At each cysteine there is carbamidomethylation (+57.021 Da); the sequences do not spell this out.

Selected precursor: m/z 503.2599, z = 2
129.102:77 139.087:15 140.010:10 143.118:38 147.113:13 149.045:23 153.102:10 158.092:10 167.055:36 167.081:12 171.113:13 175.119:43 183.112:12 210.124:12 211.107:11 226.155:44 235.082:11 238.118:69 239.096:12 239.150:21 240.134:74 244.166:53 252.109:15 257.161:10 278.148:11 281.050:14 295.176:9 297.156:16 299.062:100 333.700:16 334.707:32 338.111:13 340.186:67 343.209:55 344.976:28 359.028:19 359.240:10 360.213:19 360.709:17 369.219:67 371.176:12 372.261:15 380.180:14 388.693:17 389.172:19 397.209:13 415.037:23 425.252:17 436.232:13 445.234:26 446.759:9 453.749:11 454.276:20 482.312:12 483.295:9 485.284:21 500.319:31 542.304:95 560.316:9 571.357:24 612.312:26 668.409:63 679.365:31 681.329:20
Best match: GLS[Phospho]PAQKPK [high, 99%]
Calculated monoisotopic mass: 1004.5056 Da
Bond coverage: 7 of 8
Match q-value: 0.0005
Neutral mass: 1004.505 Da
Stretches of unproven order: G1-L2
Interpreted peaks:
| m/z | ion |
|---|---|
| 147.113 | y1 |
| 244.166 | y2 |
| 372.261 | y3 |
| 500.319 | y4 |
| 571.357 | y5 |
| 668.409 | y6 |
| 334.707 | y6^2 |
| 171.113 | b2 |
| 338.111 | b3 |
| 129.102 | y1-H2O |
| 226.155 | y2-H2O |
| 482.312 | y4-H2O |
| 483.295 | y4-NH3 |
| 369.219 | y7-H3PO4^2 |
| 153.102 | b2-H2O |
| 240.134 | b3-H3PO4 |
| 143.118 | a2 |
| 454.276 | precursor-H3PO4^2 |
| 297.156 | int PAQ |
| 425.252 | int PAQK |

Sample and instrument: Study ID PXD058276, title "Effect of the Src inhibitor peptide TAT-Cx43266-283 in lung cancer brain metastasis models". Organism(s): Mus musculus. The study tests whether the Src inhibitor peptide TAT-Cx43266-283 acts against lung cancer brain metastasis, using cancer stem cells from the murine LLC lung cancer line in vitro and as intracranial implants in immunocompetent mice. Phosphoproteomics of cells or brain tumour tissue was used to find signalling pathways changed by the peptide. Experimental condition: extract: phosphopeptides (titanium dioxide enrichment). The peptides result from digestion with trypsin. Spectrometer: Q Exactive.